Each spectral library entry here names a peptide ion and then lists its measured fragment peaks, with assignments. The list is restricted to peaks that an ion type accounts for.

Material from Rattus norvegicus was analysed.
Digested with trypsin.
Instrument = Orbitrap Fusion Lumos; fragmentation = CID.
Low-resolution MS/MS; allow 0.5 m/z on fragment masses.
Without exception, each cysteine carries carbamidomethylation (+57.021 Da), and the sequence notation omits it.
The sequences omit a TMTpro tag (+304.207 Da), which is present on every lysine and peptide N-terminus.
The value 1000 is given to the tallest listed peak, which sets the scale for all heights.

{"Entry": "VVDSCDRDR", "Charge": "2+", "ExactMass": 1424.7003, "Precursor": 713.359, "peakList": {"704.46": [1000, "precursor-H2O^2"],"618.36": [414, "b3"],"1251.62": [220, "b8"],"980.47": [162, "b6"],"808.34": [126, "y6"],"790.33": [107, "y6-H2O"],"428.21": [102, "y3-H2O"],"626.35": [72, "b8^2"],"1233.60": [53, "b8-H2O"],"404.27": [53, "b1"],"1252.67": [48, "b8 iso1"],"446.28": [36, "y3"],"619.37": [25, "b3 iso1"],"503.27": [25, "b2"],"981.41": [13, "b6 iso1"]}}
Probability correct: 0.99

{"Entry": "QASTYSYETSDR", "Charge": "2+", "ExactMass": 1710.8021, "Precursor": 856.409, "peakList": {"674.47": [1000, "b4-H2O"],"847.55": [608, "precursor-H2O^2"],"1279.50": [550, "y11"],"1537.71": [512, "b11"],"1234.55": [449, "b8"],"433.30": [410, "b1"],"838.46": [402, "b5-NH3"],"1208.49": [325, "y10"],"478.25": [277, "y4"],"1121.51": [198, "y9"],"942.47": [186, "b6"],"692.37": [183, "b4"],"1280.49": [165, "y11 iso1"],"1538.65": [165, "b11 iso1"],"591.32": [153, "b3"],"504.28": [153, "b2"],"837.41": [125, "b5-H2O"],"1105.55": [102, "b7"],"1209.53": [98, "y10 iso1"],"1235.57": [97, "b8 iso1"],"1087.52": [96, "b7-H2O"]}}
Probability correct: 0.99

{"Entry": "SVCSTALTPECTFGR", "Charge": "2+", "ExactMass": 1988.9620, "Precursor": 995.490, "peakList": {"866.38": [1000, "y7"],"1124.57": [628, "b8"],"967.47": [574, "y8"],"1023.56": [468, "b7"],"910.43": [354, "b6"],"1080.56": [348, "y9"],"1499.64": [262, "y13"],"640.24": [245, "y5"],"986.46": [215, "precursor-H2O^2"],"1151.54": [206, "y10"],"1339.62": [188, "y12"],"839.41": [157, "b5"],"651.34": [155, "b3"],"867.35": [151, "y7 iso1"],"1598.73": [148, "y14"],"491.32": [142, "b2"],"1252.59": [139, "y11"],"892.46": [113, "b6-H2O"],"1125.59": [109, "b8 iso1"],"1350.69": [108, "b10"],"392.21": [105, "b1"],"1106.57": [99, "b8-H2O"],"968.54": [95, "y8 iso1"],"1024.64": [88, "b7 iso1"],"1500.61": [87, "y13 iso1"],"849.35": [77, "y7-NH3"],"911.42": [65, "b6 iso1"],"1096.64": [61, "a8"],"882.60": [60, "a6"],"821.41": [60, "b5-H2O"],"1599.66": [59, "y14 iso1"],"738.40": [52, "b4"],"1152.49": [51, "y10 iso1"],"1815.81": [46, "b14"],"480.30": [45, "y4"],"840.23": [45, "b5 iso1"],"473.30": [43, "b2-H2O"],"769.41": [43, "y6"]}}
Probability correct: 0.99